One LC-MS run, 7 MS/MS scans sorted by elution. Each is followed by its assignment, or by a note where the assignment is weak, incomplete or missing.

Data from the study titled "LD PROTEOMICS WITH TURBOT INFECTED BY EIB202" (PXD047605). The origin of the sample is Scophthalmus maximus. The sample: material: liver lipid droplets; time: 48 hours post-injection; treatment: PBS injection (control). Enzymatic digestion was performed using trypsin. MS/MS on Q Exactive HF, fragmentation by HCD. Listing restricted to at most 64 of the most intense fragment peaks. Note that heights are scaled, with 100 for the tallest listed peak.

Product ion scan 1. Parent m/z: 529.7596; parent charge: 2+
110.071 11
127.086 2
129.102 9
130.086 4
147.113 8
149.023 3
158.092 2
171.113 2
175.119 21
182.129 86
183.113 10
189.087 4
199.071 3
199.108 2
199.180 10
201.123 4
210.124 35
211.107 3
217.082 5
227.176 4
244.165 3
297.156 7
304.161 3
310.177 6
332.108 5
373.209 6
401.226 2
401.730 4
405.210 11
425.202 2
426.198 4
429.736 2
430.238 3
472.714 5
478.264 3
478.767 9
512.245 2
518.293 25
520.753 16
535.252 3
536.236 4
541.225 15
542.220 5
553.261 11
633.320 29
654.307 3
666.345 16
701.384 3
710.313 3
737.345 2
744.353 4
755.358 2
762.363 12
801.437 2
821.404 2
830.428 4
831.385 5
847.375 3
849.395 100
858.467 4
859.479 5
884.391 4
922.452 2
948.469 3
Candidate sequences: not identified

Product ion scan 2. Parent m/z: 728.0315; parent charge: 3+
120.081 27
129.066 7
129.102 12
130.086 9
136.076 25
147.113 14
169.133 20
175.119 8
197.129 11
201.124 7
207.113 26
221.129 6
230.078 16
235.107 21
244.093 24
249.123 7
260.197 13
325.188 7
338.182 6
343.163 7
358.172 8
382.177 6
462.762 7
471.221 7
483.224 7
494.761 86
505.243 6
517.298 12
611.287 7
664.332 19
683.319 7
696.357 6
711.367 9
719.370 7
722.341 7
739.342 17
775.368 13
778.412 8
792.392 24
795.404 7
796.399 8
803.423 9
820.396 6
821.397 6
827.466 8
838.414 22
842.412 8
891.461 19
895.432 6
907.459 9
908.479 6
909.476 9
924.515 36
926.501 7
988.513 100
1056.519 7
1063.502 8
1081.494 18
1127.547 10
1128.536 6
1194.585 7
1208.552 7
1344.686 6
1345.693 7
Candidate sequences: unidentified

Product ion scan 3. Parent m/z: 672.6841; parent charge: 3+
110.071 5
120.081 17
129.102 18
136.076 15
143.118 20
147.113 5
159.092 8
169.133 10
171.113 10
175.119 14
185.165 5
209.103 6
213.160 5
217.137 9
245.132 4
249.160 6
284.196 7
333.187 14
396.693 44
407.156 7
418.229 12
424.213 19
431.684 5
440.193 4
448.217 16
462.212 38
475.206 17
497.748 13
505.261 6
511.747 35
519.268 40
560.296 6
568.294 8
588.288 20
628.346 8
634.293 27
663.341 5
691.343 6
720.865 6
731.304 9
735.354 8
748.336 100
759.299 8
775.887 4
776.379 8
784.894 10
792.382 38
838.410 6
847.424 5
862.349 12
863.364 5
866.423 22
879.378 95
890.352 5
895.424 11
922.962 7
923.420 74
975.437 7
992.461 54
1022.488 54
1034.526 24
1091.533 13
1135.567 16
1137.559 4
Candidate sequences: {"GLIYQDYKPVFWSPSSK as its M+1 isotope": "99%"}
Interpreted peaks:
110.071 5 unassigned
120.081 17 F immonium
129.102 18 y1-H2O
136.076 15 Y immonium
143.118 20 a2
147.113 5 y1
159.092 8 W immonium
169.133 10 unassigned
171.113 10 b2
175.119 14 unassigned
185.165 5 unassigned
209.103 6 unassigned
213.160 5 unassigned
217.137 9 unassigned
245.132 4 unassigned
249.160 6 unassigned
284.196 7 b3
333.187 14 unassigned
396.693 44 unassigned
407.156 7 unassigned
418.229 12 y4
424.213 19 unassigned
431.684 5 unassigned
440.193 4 unassigned
448.217 16 unassigned
462.212 38 unassigned
475.206 17 unassigned
497.748 13 unassigned
505.261 6 y5
511.747 35 unassigned
519.268 40 unassigned
560.296 6 unassigned
568.294 8 unassigned
588.288 20 unassigned
628.346 8 unassigned
634.293 27 unassigned
663.341 5 y11(2+)
691.343 6 y6
720.865 6 y12(2+)
731.304 9 unassigned
735.354 8 unassigned
748.336 100 unassigned
759.299 8 unassigned
775.887 4 y13-H2O(2+)
776.379 8 y13-NH3(2+)
784.894 10 y13(2+)
792.382 38 unassigned
838.410 6 y7
847.424 5 unassigned
862.349 12 unassigned
863.364 5 unassigned
866.423 22 y14(2+)
879.378 95 unassigned
890.352 5 unassigned
895.424 11 unassigned
922.962 7 y15(2+)
923.420 74 unassigned
975.437 7 unassigned
992.461 54 unassigned
1022.488 54 unassigned
1034.526 24 y9
1091.533 13 unassigned
1135.567 16 unassigned
1137.559 4 unassigned

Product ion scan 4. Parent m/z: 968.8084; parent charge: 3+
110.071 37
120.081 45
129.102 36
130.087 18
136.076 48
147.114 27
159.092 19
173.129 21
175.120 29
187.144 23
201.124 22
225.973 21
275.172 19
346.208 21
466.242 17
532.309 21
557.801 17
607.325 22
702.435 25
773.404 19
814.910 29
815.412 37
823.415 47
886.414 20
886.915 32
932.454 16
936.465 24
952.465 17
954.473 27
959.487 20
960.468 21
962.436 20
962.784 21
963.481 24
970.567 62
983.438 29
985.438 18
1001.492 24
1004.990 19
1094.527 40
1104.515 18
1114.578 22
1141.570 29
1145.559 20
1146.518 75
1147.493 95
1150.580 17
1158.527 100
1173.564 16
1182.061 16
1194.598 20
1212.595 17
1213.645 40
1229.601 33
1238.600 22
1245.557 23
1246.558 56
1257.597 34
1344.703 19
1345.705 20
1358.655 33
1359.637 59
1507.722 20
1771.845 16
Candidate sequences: {"LPILHQPADEVMSNTVGM(ox)MYQSVAGAK as its M+1 isotope": "90%", "LPILHQPADEVMSNTVGMM(ox)YQSVAGAK as its M+1 isotope": "5%"}
Interpreted peaks for the leading candidate:
110.071 37 H immonium
120.081 45 unassigned
129.102 36 y1-H2O
130.087 18 y1-NH3
136.076 48 Y immonium
147.114 27 y1
159.092 19 unassigned
173.129 21 unassigned
175.120 29 unassigned
187.144 23 unassigned
201.124 22 y2-NH3
225.973 21 unassigned
275.172 19 y3
346.208 21 y4
466.242 17 unassigned
532.309 21 y6
557.801 17 b10(2+)
607.325 22 b11(2+)
702.435 25 b6
773.404 19 b14(2+)
814.910 29 b15-H2O(2+)
815.412 37 b15-NH3(2+)
823.415 47 y8
886.414 20 y17-H2O(2+)
886.915 32 y17-NH3(2+)
932.454 16 unassigned
936.465 24 y9-H2O
952.465 17 unassigned
954.473 27 y9
959.487 20 unassigned
960.468 21 unassigned
962.436 20 unassigned
962.784 21 parent-NH3(3+)
963.481 24 unassigned
970.567 62 unassigned
983.438 29 unassigned
985.438 18 unassigned
1001.492 24 unassigned
1004.990 19 unassigned
1094.527 40 y11-CH4SO
1104.515 18 unassigned
1114.578 22 b10
1141.570 29 unassigned
1145.559 20 unassigned
1146.518 75 unassigned
1147.493 95 unassigned
1150.580 17 unassigned
1158.527 100 y11
1173.564 16 unassigned
1182.061 16 unassigned
1194.598 20 unassigned
1212.595 17 unassigned
1213.645 40 b11
1229.601 33 unassigned
1238.600 22 unassigned
1245.557 23 unassigned
1246.558 56 unassigned
1257.597 34 y12
1344.703 19 b12
1345.705 20 b12+i
1358.655 33 y13
1359.637 59 unassigned
1507.722 20 unassigned
1771.845 16 y17-H2O

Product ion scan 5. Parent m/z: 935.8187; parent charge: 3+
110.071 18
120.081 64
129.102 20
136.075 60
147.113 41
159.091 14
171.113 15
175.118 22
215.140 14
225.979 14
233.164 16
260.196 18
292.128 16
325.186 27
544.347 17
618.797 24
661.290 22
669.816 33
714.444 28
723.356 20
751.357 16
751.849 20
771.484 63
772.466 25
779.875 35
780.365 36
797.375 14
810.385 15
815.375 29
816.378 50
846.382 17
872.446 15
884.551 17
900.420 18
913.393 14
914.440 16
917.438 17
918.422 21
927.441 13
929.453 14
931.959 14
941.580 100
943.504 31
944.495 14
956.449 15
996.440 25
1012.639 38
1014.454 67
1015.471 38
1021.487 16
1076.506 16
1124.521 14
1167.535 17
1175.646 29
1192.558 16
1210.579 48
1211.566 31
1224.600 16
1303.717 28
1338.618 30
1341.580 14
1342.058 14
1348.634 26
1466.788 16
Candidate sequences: {"FLAEDHEATPVQYGAYAGIGGIGNIIK as its M+1 isotope": "99%"}
Interpreted peaks:
110.071 18 H immonium
120.081 64 F immonium
129.102 20 y1-H2O
136.075 60 Y immonium
147.113 41 y1
159.091 14 unassigned
171.113 15 int(GI)
175.118 22 unassigned
215.140 14 unassigned
225.979 14 unassigned
233.164 16 a2
260.196 18 y2
292.128 16 int(QY)
325.186 27 int(PVQ)
544.347 17 y5
618.797 24 unassigned
661.290 22 unassigned
669.816 33 b12(2+)
714.444 28 y7
723.356 20 unassigned
751.357 16 b13(2+)
751.849 20 unassigned
771.484 63 y8
772.466 25 unassigned
779.875 35 b14(2+)
780.365 36 unassigned
797.375 14 unassigned
810.385 15 unassigned
815.375 29 b15(2+)
816.378 50 unassigned
846.382 17 unassigned
872.446 15 unassigned
884.551 17 y9
900.420 18 unassigned
913.393 14 b8
914.440 16 unassigned
917.438 17 unassigned
918.422 21 unassigned
927.441 13 unassigned
929.453 14 unassigned
931.959 14 unassigned
941.580 100 y10
943.504 31 unassigned
944.495 14 unassigned
956.449 15 unassigned
996.440 25 b9-H2O
1012.639 38 unassigned
1014.454 67 b9
1015.471 38 unassigned
1021.487 16 unassigned
1076.506 16 unassigned
1124.521 14 unassigned
1167.535 17 unassigned
1175.646 29 unassigned
1192.558 16 b11-H2O
1210.579 48 b11
1211.566 31 unassigned
1224.600 16 unassigned
1303.717 28 y14
1338.618 30 b12
1341.580 14 unassigned
1342.058 14 unassigned
1348.634 26 unassigned
1466.788 16 y15

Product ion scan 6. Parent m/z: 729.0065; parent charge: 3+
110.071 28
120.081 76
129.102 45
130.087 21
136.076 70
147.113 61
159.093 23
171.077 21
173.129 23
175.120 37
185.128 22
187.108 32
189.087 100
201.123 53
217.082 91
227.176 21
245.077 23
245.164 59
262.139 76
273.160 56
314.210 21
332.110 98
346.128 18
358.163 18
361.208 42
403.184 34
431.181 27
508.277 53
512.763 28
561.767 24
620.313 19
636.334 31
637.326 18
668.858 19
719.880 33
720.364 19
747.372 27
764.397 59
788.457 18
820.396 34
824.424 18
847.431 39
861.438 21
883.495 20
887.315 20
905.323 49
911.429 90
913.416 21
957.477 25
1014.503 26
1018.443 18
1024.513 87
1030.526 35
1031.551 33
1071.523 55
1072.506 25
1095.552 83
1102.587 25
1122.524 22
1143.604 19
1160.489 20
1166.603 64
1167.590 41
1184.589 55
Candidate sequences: {"SEDVTEDELAALM(ox)QQFVDK as its M+1 isotope": "99%"}
Interpreted peaks:
110.071 28 unassigned
120.081 76 F immonium
129.102 45 y1-H2O
130.087 21 y1-NH3
136.076 70 unassigned
147.113 61 y1
159.093 23 unassigned
171.077 21 unassigned
173.129 23 int(VT-CO)
175.120 37 unassigned
185.128 22 int(LA)
187.108 32 unassigned
189.087 100 a2
201.123 53 int(VT)
217.082 91 b2
227.176 21 unassigned
245.077 23 int(ED)
245.164 59 unassigned
262.139 76 y2
273.160 56 unassigned
314.210 21 unassigned
332.110 98 b3
346.128 18 unassigned
358.163 18 int(DEL)
361.208 42 y3
403.184 34 a4
431.181 27 b4
508.277 53 y4
512.763 28 y8(2+)
561.767 24 unassigned
620.313 19 unassigned
636.334 31 y5
637.326 18 unassigned
668.858 19 unassigned
719.880 33 unassigned
720.364 19 unassigned
747.372 27 y6-NH3
764.397 59 y6
788.457 18 unassigned
820.396 34 unassigned
824.424 18 unassigned
847.431 39 y7-CH4SO
861.438 21 unassigned
883.495 20 unassigned
887.315 20 unassigned
905.323 49 unassigned
911.429 90 y7
913.416 21 unassigned
957.477 25 unassigned
1014.503 26 unassigned
1018.443 18 unassigned
1024.513 87 y8
1030.526 35 unassigned
1031.551 33 y9-CH4SO
1071.523 55 unassigned
1072.506 25 unassigned
1095.552 83 y9
1102.587 25 y10-CH4SO
1122.524 22 unassigned
1143.604 19 unassigned
1160.489 20 b11
1166.603 64 unassigned
1167.590 41 unassigned
1184.589 55 unassigned

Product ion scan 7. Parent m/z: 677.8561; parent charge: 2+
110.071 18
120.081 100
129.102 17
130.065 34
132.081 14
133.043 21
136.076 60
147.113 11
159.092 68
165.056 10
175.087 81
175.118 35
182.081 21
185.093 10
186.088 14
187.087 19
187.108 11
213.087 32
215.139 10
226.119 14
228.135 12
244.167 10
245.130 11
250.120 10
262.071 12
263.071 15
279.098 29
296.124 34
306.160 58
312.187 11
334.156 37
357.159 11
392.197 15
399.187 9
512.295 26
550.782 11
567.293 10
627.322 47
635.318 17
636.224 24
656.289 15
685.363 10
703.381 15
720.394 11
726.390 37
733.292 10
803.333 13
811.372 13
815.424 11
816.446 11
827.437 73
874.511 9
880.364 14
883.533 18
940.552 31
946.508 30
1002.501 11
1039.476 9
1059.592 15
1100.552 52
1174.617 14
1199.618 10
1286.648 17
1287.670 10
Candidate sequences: {"DKPFFPTLINY": "70%"}
Interpreted peaks:
110.071 18 unassigned
120.081 100 F immonium
129.102 17 unassigned
130.065 34 unassigned
132.081 14 unassigned
133.043 21 unassigned
136.076 60 Y immonium
147.113 11 unassigned
159.092 68 unassigned
165.056 10 unassigned
175.087 81 unassigned
175.118 35 unassigned
182.081 21 y1
185.093 10 unassigned
186.088 14 unassigned
187.087 19 unassigned
187.108 11 unassigned
213.087 32 unassigned
215.139 10 unassigned
226.119 14 b2-H2O
228.135 12 unassigned
244.167 10 unassigned
245.130 11 unassigned
250.120 10 unassigned
262.071 12 unassigned
263.071 15 unassigned
279.098 29 y2-NH3
296.124 34 y2
306.160 58 unassigned
312.187 11 unassigned
334.156 37 unassigned
357.159 11 unassigned
392.197 15 int(PFF)
399.187 9 unassigned
512.295 26 unassigned
550.782 11 unassigned
567.293 10 unassigned
627.322 47 unassigned
635.318 17 b5
636.224 24 unassigned
656.289 15 unassigned
685.363 10 unassigned
703.381 15 int(PFFPTL)
720.394 11 y6
726.390 37 unassigned
733.292 10 unassigned
803.333 13 unassigned
811.372 13 unassigned
815.424 11 unassigned
816.446 11 unassigned
827.437 73 unassigned
874.511 9 unassigned
880.364 14 unassigned
883.533 18 unassigned
940.552 31 unassigned
946.508 30 b8
1002.501 11 unassigned
1039.476 9 unassigned
1059.592 15 b9
1100.552 52 unassigned
1174.617 14 unassigned
1199.618 10 unassigned
1286.648 17 unassigned
1287.670 10 unassigned